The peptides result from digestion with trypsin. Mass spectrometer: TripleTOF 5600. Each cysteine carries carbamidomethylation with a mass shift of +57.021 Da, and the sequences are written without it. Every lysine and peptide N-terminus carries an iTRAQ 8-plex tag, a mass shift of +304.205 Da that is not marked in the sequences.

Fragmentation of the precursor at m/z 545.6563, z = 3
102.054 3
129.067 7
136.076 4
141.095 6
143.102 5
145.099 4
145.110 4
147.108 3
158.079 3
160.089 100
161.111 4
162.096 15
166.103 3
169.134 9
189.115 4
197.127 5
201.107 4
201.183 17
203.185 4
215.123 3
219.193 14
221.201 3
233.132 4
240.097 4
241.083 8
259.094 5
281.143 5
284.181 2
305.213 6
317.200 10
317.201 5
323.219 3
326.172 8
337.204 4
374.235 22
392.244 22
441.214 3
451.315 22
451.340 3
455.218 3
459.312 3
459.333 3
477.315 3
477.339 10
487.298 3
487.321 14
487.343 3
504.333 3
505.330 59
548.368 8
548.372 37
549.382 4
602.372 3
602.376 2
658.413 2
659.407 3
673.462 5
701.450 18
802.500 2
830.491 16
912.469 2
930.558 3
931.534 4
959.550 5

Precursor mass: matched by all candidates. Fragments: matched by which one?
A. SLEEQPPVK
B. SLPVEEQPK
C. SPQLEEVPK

B fits best. Counting the matched b and y ions gives 3 for A, 8 for B and 3 for C.

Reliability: 99%
Fragment annotation: 451.315 y1; 548.372 y2; 392.244 b1; 505.330 b2; 602.376 b3; 701.450 b4; 830.491 b5; 959.550 b6; 659.407 y3-NH3; 487.321 b2-H2O; 477.339 a2; 802.500 a5; 931.534 a6; 326.172 internal PVE; 102.054 immonium E; 305.213 whole tag